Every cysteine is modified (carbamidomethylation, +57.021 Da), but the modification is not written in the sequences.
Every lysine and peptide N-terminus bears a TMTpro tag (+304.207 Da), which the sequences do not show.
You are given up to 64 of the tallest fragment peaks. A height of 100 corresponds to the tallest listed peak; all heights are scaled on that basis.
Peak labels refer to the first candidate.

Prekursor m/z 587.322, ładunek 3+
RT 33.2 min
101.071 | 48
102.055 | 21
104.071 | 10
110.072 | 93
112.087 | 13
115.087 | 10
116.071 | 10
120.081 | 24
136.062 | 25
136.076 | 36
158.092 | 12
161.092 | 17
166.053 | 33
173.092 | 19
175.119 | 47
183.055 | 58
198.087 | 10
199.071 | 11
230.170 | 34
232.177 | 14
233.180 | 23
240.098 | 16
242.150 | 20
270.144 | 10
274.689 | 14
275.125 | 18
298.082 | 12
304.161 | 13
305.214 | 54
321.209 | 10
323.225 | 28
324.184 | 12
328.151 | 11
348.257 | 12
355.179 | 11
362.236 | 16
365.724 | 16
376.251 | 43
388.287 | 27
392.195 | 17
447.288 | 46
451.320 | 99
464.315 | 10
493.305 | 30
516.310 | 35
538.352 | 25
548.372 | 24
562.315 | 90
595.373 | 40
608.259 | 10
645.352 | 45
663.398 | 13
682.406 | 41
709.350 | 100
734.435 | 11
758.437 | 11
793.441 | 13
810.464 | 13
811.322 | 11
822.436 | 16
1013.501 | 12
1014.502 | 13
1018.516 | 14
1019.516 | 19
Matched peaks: 451.320 is y1, 538.352 is y2, 595.373 is y3, 682.406 is y4, 810.464 is y5, 376.251 is b1, 447.288 is b2, 562.315 is b3, 709.350 is b4, 822.436 is b5, 793.441 is y5-NH3, 645.352 is b4-CH4SO, 758.437 is b5-CH4SO, 348.257 is a1, 101.071 is immonium Q, 305.214 is whole tag
Interpretation: AAN[Deamidated]M[Oxidation]LQQSGSK - firm
Intensity explained: 42%
Bonds covered: 10 of 10
From protein: ATP-dependent DNA helicase Q1 (RECQL, P46063)
Measured neutral mass: 1758.944 Da
Residues the ladder does not order: none

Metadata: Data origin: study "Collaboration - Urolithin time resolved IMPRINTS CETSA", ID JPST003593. The biological source of the sample is Homo sapiens. Sample details: strain: HEK293; material: cells; fraction: 8. For digestion, trypsin was used. Instrument and fragmentation method: Q Exactive, HCD.